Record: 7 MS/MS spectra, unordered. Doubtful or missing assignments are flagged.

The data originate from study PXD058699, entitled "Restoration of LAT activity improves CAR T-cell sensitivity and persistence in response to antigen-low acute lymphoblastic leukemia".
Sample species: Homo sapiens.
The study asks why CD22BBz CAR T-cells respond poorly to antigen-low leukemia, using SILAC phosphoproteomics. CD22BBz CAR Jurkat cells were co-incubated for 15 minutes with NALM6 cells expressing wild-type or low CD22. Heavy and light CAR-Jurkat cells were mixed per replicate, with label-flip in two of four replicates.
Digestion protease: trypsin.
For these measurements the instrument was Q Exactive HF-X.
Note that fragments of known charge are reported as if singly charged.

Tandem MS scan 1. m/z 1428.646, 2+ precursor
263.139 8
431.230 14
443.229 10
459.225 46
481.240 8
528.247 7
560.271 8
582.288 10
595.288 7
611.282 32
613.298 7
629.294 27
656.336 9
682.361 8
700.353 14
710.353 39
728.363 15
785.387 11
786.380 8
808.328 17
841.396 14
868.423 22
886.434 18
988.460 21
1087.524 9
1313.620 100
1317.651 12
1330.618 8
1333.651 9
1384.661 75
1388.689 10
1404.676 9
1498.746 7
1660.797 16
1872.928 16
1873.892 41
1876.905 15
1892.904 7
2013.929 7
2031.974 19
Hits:
1. (-17.03)-QLAYS(+79.97)TVGTPDYIAPEVFMQTGYNK | 0.80
2. (-17.03)-QLAYST(+79.97)VGTPDYIAPEVFMQTGYNK | 0.15
Organism: Homo sapiens | Precursor neutral mass: 2855.277 Da
What each peak is (first sequence):
263.139 8 none
431.230 14 a4
443.229 10 none
459.225 46 b4
481.240 8 y4
528.247 7 b5-H3PO4
560.271 8 PDYIA internal
582.288 10 y5
595.288 7 none
611.282 32 none
613.298 7 none
629.294 27 b6-H3PO4
656.336 9 none
682.361 8 none
700.353 14 none
710.353 39 y6
728.363 15 b7-H3PO4
785.387 11 b8-H3PO4
786.380 8 none
808.328 17 b7-H2O
841.396 14 y7
868.423 22 none
886.434 18 b9-H3PO4
988.460 21 y8
1087.524 9 y9
1313.620 100 y11
1317.651 12 none
1330.618 8 none
1333.651 9 none
1384.661 75 y12
1388.689 10 none
1404.676 9 none
1498.746 7 none
1660.797 16 y14
1872.928 16 none
1873.892 41 none
1876.905 15 none
1892.904 7 none
2013.929 7 y18-NH3
2031.974 19 none

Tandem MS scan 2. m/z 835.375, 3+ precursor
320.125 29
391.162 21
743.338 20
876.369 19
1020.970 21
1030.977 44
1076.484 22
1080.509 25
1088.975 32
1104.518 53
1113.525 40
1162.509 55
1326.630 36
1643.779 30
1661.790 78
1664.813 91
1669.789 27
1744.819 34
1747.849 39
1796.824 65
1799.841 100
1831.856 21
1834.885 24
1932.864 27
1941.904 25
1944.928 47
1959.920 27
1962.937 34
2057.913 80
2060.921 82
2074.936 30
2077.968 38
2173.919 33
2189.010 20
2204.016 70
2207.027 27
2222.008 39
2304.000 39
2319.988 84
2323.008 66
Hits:
1. AIFDGAST(+79.97)PTHHLSLHSDDSSTK | 0.65
2. AIFDGAS(+79.97)TPTHHLSLHSDDSSTK | 0.20
Organism: Homo sapiens | Precursor neutral mass: 2503.103 Da
What each peak is (first sequence):
320.125 29 FDG internal
391.162 21 FDGA internal
743.338 20 none
876.369 19 y8
1020.970 21 none
1030.977 44 none
1076.484 22 y10
1080.509 25 b11-H3PO4
1088.975 32 none
1104.518 53 none
1113.525 40 none
1162.509 55 none
1326.630 36 y12
1643.779 30 y15-H2O
1661.790 78 y15
1664.813 91 none
1669.789 27 none
1744.819 34 y16-H3PO4
1747.849 39 none
1796.824 65 none
1799.841 100 none
1831.856 21 y17-H3PO4
1834.885 24 none
1932.864 27 none
1941.904 25 none
1944.928 47 none
1959.920 27 y19-H3PO4
1962.937 34 none
2057.913 80 none
2060.921 82 none
2074.936 30 y20-H3PO4
2077.968 38 none
2173.919 33 none
2189.010 20 none
2204.016 70 none
2207.027 27 none
2222.008 39 y21-H3PO4
2304.000 39 none
2319.988 84 y21
2323.008 66 none

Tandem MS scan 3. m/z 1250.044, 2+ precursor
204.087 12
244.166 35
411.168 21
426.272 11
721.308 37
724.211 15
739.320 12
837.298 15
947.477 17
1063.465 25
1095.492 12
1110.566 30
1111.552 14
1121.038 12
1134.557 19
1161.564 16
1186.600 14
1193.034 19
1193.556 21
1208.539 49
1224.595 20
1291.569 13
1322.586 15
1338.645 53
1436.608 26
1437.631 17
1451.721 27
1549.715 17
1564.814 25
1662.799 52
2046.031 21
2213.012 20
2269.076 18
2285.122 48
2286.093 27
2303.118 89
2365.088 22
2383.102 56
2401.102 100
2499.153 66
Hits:
1. T(+79.97)SSAC(+57.02)HILINNPINAC(+57.02)ELS(+79.97)PK | 0.60
2. TSS(+79.97)AC(+57.02)HILINNPINAC(+57.02)ELS(+79.97)PK | 0.25
3. TS(+79.97)SAC(+57.02)HILINNPINAC(+57.02)ELS(+79.97)PK | 0.15
Organism: Homo sapiens | Precursor neutral mass: 2498.073 Da
What each peak is (first sequence):
204.087 12 none
244.166 35 y2
411.168 21 y3
426.272 11 y4-H3PO4
721.308 37 none
724.211 15 b6
739.320 12 b7-H3PO4
837.298 15 b7
947.477 17 none
1063.465 25 b9
1095.492 12 none
1110.566 30 y10-H3PO4
1111.552 14 none
1121.038 12 none
1134.557 19 none
1161.564 16 none
1186.600 14 none
1193.034 19 none
1193.556 21 none
1208.539 49 y10
1224.595 20 y11-H3PO4
1291.569 13 b11
1322.586 15 y11
1338.645 53 y12-H3PO4
1436.608 26 none
1437.631 17 none
1451.721 27 y13-H3PO4
1549.715 17 y13
1564.814 25 y14-H3PO4
1662.799 52 y14
2046.031 21 y18-H3PO4
2213.012 20 y19-H2O
2269.076 18 none
2285.122 48 none
2286.093 27 none
2303.118 89 none
2365.088 22 none
2383.102 56 none
2401.102 100 none
2499.153 66 none

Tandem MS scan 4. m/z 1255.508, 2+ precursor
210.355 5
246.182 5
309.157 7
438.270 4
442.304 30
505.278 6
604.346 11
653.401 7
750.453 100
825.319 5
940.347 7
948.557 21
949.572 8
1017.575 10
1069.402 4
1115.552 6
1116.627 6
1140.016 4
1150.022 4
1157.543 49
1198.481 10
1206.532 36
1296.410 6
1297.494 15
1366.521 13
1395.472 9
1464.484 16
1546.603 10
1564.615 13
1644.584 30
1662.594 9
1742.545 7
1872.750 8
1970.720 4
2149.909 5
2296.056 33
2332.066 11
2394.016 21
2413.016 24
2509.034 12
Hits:
1. S(+79.97)NSQSDSHDEEVS(+79.97)PTPPNPVVK | 0.60
2. SNS(+79.97)QSDSHDEEVS(+79.97)PTPPNPVVK | 0.15
3. SNSQSDS(+79.97)HDEEVS(+79.97)PTPPNPVVK | 0.10
4. SNSQS(+79.97)DSHDEEVS(+79.97)PTPPNPVVK | 0.10
Organism: Homo sapiens | Precursor neutral mass: 2509.001 Da
What each peak is (first sequence):
210.355 5 none
246.182 5 y2
309.157 7 PPN internal
438.270 4 none
442.304 30 y4
505.278 6 PPNPV internal
604.346 11 PPNPVV internal
653.401 7 y6
750.453 100 y7
825.319 5 b8-H3PO4
940.347 7 b9-H3PO4
948.557 21 y9
949.572 8 none
1017.575 10 y10-H3PO4
1069.402 4 none
1115.552 6 y10
1116.627 6 none
1140.016 4 none
1150.022 4 none
1157.543 49 none
1198.481 10 none
1206.532 36 precursor-H3PO4^2
1296.410 6 b11
1297.494 15 b12-H3PO4
1366.521 13 none
1395.472 9 b12
1464.484 16 b13-H3PO4
1546.603 10 none
1564.615 13 none
1644.584 30 none
1662.594 9 b15-H3PO4
1742.545 7 none
1872.750 8 none
1970.720 4 none
2149.909 5 none
2296.056 33 none
2332.066 11 none
2394.016 21 none
2413.016 24 none
2509.034 12 none

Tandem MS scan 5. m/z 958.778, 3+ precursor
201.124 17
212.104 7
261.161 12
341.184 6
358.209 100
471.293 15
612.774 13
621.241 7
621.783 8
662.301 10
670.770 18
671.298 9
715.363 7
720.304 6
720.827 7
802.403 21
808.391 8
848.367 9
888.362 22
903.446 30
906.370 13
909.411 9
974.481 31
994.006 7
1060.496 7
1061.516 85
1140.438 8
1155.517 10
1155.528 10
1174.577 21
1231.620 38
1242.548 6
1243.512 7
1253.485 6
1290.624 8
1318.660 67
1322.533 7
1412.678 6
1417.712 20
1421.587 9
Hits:
1. EVS(+79.97)SRPST(+79.97)PGLSVVSGISATSEDIPNK | 0.30
2. EVS(+79.97)S(+79.97)RPSTPGLSVVSGISATSEDIPNK | 0.20
3. EVSS(+79.97)RPST(+79.97)PGLSVVSGISATSEDIPNK | 0.15
4. EVS(+79.97)SRPS(+79.97)TPGLSVVSGISATSEDIPNK | 0.10
Precursor neutral mass: 2873.312 Da
What each peak is (first sequence):
201.124 17 a2
212.104 7 PN internal
261.161 12 y2
341.184 6 y3-NH3
358.209 100 y3
471.293 15 y4
612.774 13 none
621.241 7 b5-H2O
621.783 8 none
662.301 10 none
670.770 18 b12-H2O^2
671.298 9 none
715.363 7 y6
720.304 6 b13-H2O^2
720.827 7 none
802.403 21 y7
808.391 8 none
848.367 9 none
888.362 22 none
903.446 30 y8
906.370 13 b8-H3PO4
909.411 9 none
974.481 31 y9
994.006 7 none
1060.496 7 none
1061.516 85 y10
1140.438 8 none
1155.517 10 none
1155.528 10 none
1174.577 21 none
1231.620 38 y12
1242.548 6 none
1243.512 7 none
1253.485 6 b11-H2O
1290.624 8 none
1318.660 67 y13
1322.533 7 none
1412.678 6 none
1417.712 20 y14
1421.587 9 none

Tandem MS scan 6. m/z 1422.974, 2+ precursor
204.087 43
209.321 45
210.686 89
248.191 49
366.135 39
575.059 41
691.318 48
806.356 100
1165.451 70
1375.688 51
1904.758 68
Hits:
1. YFGFDDLS(+79.97)ES(+79.97)EDDEDDDC(+57.02)QVER | 0.50
2. Y(+79.97)FGFDDLSES(+79.97)EDDEDDDC(+57.02)QVER | 0.05
Precursor neutral mass: 2843.933 Da
What each peak is (first sequence):
204.087 43 none
209.321 45 none
210.686 89 none
248.191 49 none
366.135 39 none
575.059 41 none
691.318 48 y5
806.356 100 y6
1165.451 70 y9
1375.688 51 none
1904.758 68 none

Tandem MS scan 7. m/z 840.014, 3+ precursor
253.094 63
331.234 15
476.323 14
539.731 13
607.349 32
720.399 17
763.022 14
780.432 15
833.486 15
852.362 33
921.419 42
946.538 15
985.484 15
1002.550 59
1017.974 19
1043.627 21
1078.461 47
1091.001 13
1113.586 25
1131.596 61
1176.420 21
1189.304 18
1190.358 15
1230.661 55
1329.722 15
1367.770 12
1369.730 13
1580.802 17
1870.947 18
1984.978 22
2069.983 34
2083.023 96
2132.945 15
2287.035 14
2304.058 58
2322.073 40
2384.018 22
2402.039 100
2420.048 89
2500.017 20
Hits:
1. DHS(+79.97)S(+79.97)QSEEEVVEGEKEVEALK | 0.35
2. DHS(+79.97)SQS(+79.97)EEEVVEGEKEVEALK | 0.30
3. DHSS(+79.97)QS(+79.97)EEEVVEGEKEVEALK | 0.25
Organism: Homo sapiens | Precursor neutral mass: 2517.020 Da
What each peak is (first sequence):
253.094 63 b2
331.234 15 y3
476.323 14 none
539.731 13 none
607.349 32 none
720.399 17 none
763.022 14 none
780.432 15 none
833.486 15 none
852.362 33 none
921.419 42 none
946.538 15 none
985.484 15 none
1002.550 59 y9
1017.974 19 none
1043.627 21 none
1078.461 47 none
1091.001 13 none
1113.586 25 y10-H2O
1131.596 61 y10
1176.420 21 none
1189.304 18 b9
1190.358 15 none
1230.661 55 y11
1329.722 15 y12
1367.770 12 none
1369.730 13 none
1580.802 17 none
1870.947 18 none
1984.978 22 none
2069.983 34 none
2083.023 96 none
2132.945 15 none
2287.035 14 none
2304.058 58 none
2322.073 40 none
2384.018 22 none
2402.039 100 none
2420.048 89 none
2500.017 20 none